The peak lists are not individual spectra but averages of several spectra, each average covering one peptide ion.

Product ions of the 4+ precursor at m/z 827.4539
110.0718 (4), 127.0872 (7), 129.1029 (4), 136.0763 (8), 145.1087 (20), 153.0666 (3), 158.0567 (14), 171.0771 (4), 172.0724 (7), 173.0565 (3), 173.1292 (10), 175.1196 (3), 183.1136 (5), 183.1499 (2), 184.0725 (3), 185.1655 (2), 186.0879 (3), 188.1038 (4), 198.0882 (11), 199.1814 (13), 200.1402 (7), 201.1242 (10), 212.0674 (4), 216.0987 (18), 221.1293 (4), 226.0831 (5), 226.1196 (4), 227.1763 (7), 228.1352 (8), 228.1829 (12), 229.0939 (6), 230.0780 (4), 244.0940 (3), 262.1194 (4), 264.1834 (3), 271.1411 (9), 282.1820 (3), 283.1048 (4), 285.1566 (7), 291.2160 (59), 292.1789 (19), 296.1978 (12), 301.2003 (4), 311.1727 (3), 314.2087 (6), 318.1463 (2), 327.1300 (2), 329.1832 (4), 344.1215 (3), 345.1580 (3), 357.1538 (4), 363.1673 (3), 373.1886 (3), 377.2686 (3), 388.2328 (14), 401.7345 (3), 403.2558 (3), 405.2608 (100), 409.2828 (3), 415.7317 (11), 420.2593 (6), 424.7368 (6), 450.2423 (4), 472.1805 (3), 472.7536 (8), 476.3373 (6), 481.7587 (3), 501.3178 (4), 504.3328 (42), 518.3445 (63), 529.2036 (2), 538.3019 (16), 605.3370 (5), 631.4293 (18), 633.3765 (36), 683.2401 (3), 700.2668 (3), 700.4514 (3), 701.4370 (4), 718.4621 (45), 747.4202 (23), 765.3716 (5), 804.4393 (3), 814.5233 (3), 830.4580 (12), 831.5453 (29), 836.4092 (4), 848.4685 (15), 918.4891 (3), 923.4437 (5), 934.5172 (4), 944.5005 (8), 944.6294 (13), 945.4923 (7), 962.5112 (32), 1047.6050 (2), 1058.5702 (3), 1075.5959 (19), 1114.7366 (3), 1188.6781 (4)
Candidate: [iTRAQ4plex]-FIVENTNLINTFNNDGQNGLIISILNK[iTRAQ4plex]
How sure: 99%
PTMs: an iTRAQ 4-plex tag on the N-terminus and an iTRAQ 4-plex tag on K27; Formula: C142[13C]6H240N38[15N]2O45; Monoisotopic mass: 3305.7863 Da; Backbone bonds with an ion: 16 of 26; Stretches of unproven order: N10-N18, G19-L20, L25-N26
What each peak is: b2 = 405.2608 | y3 = 518.3445 | y1 = 291.2160 | y5 = 718.4621 | b3 = 504.3328 | b4 = 633.3765 | b7 = 962.5112 | y6 = 831.5453 | b5 = 747.4202 | cleaved tag = 145.1087 | b8 = 1075.5959 | b1 = 292.1789 | y4 = 631.4293 | int. NT = 216.0987 | b6 = 848.4685 | y2-17 = 388.2328 | y7 = 944.6294 | int. LI-28 = 199.1814 | b6-18 = 830.4580 | int. IIS-18 = 296.1978 | int. NT-18 = 198.0882 | int. IS-28 = 173.1292 | int. IS = 201.1242 | int. NL = 228.1352 | b7-18 = 944.5005 | int. NGL = 285.1566 | int. LI = 227.1763 | b7-17 = 945.4923 | int. NL-28 = 200.1402 | int. NG = 172.0724 | int. NN = 229.0939 | int. IIS = 314.2087 | a3 = 476.3373 | int. IS-18 = 183.1136 | int. EN-18 = 226.0831 | int. FN = 262.1194 | b9 = 1188.6781 | int. NT-28 = 188.1038 | int. ND = 230.0780 | a7 = 934.5172 | int. GQNG = 357.1538 | y5-17 = 701.4370 | int. TNL = 329.1832 | y3-17 = 501.3178 | int. EN = 244.0940 | a2 = 377.2686 | int. TNL-18 = 311.1727 | y6-17 = 814.5233 | int. NND = 344.1215 | int. NTF-18 = 345.1580 | b8-17 = 1058.5702 | int. GQ = 186.0879 | int. NTF = 363.1673 | y5-18 = 700.4514 | a1 = 264.1834 | int. DG = 173.0565 | y9 = 1114.7366 | a8 = 1047.6050

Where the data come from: The sample comes from Plasmodium falciparum. Fragmentation was carried out by HCD.